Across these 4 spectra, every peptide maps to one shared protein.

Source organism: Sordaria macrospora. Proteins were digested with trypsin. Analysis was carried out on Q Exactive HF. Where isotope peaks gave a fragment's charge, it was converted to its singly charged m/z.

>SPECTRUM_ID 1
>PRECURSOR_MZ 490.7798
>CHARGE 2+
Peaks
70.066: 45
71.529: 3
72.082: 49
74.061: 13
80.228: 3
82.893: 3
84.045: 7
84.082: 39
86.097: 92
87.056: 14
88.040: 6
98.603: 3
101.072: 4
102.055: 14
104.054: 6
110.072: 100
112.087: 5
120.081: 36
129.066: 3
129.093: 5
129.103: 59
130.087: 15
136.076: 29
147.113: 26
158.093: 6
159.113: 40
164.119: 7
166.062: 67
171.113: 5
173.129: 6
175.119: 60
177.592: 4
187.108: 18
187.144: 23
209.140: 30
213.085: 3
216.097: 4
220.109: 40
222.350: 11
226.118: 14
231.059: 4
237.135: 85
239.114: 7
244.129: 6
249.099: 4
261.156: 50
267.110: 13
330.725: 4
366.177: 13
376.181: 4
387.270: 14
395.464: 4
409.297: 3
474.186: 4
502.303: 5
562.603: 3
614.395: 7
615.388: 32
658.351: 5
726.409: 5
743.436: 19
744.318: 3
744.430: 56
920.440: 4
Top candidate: VHELN(+0.98)VIR (secure)
Fragment annotation: y1 = 175.12 | y3 = 387.27 | y4 = 502.30 | y5 = 615.39 | y6 = 744.43 | b2 = 237.14 | b3 = 366.18 | y1-NH3 = 158.09 | y6-H2O = 726.41 | a2 = 209.14 | internal HE-CO = 239.11 | internal HE-H2O = 249.10 | internal HE = 267.11 | imm(V) = 72.08 | imm(E-H2O) = 84.05 | imm(L/I) = 86.10 | imm(E) = 102.06 | imm(H) = 110.07 | imm(R-NH3) = 112.09

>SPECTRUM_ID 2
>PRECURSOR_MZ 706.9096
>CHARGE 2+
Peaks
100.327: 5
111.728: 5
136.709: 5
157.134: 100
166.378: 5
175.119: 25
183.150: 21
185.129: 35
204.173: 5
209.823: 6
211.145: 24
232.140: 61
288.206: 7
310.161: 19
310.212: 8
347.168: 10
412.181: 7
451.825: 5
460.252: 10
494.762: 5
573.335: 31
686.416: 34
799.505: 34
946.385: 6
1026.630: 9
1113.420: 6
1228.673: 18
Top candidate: ALSDGGLLILLN(+0.98)GR (secure)
Fragment annotation: y1 = 175.12 | y2 = 232.14 | y3 = 347.17 | y4 = 460.25 | y5 = 573.34 | y6 = 686.42 | y7 = 799.51 | y10 = 1026.63 | b2 = 185.13 | a2 = 157.13

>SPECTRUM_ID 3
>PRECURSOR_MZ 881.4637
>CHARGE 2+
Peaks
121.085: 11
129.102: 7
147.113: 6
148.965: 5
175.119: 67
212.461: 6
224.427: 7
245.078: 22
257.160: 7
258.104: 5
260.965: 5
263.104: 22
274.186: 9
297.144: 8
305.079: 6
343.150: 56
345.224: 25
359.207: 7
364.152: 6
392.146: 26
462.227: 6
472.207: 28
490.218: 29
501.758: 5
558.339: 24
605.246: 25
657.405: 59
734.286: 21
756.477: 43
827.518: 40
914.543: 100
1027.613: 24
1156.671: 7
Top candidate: LETFDELSAVVNVAVR (probable)
Fragment annotation: y1 = 175.12 | y2 = 274.19 | y3 = 345.22 | y5 = 558.34 | y6 = 657.41 | y7 = 756.48 | y8 = 827.52 | y9 = 914.54 | y10 = 1027.61 | y11 = 1156.67 | y2-NH3 = 257.16 | internal DE = 245.08 | internal FD = 263.10 | internal TFD = 364.15 | internal FDE = 392.15

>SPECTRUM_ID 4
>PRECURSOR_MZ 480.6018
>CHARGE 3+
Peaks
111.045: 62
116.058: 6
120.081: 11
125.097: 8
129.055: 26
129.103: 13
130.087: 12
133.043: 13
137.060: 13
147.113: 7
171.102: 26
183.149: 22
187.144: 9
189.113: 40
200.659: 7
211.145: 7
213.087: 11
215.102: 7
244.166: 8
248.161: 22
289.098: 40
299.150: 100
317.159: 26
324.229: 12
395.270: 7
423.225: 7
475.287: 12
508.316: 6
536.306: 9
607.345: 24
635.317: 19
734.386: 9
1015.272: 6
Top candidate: PDPILAVVC(+57.02)GAVTK (secure)
Fragment annotation: y1 = 147.11 | y2 = 248.16 | y5 = 475.29 | y6 = 635.32 | y7 = 734.39 | b2 = 213.09 | b4 = 423.23 | b5 = 536.31 | b6 = 607.35 | y1-H2O = 129.10 | y1-NH3 = 130.09 | a5 = 508.32 | internal C(+57.02)GA = 289.10 | internal PIL = 324.23 | imm(C(cam)) = 133.04

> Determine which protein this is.
Biotin carboxylase (SMACR_09567, A0A8S8ZG96).